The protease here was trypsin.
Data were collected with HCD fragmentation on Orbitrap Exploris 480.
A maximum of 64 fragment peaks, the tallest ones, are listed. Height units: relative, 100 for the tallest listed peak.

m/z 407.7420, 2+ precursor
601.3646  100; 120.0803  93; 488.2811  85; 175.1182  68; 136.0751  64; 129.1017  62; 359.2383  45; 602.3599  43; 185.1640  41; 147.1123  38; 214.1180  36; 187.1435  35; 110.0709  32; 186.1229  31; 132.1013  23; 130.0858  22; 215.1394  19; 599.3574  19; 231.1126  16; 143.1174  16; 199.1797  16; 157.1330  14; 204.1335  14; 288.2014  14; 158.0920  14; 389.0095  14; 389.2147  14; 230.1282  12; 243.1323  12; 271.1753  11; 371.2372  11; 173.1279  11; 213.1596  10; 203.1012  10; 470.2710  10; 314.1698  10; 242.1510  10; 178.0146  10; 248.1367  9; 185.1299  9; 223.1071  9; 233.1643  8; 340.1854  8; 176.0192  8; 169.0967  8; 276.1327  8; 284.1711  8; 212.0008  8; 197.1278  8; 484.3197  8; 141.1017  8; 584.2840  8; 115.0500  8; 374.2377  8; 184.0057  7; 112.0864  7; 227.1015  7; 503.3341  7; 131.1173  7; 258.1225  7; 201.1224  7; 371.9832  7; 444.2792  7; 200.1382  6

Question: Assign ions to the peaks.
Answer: 175.1182 is y1+ +R; 288.2014 is y2+ +I; 359.2383 is y3+ +A; 488.2811 is y4+ +E; 601.3646 is y5+ +L; 115.0500 is b2+ +GG; 214.1180 is b3+ +V; 158.0920 is y1-NH3+; 271.1753 is y2-NH3+; 470.2710 is y4-H2O+; 186.1229 is a3+; 314.1698 is LEA internal; 112.0864 is imm R-NH3

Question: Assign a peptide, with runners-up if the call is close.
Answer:
1) GGVLEAIR	secure

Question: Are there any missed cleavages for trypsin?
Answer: Zero missed sites.

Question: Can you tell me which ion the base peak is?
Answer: The signal at m/z 601.3646 is annotated y5+: the last 5 residues (LEAIR), charge 1+.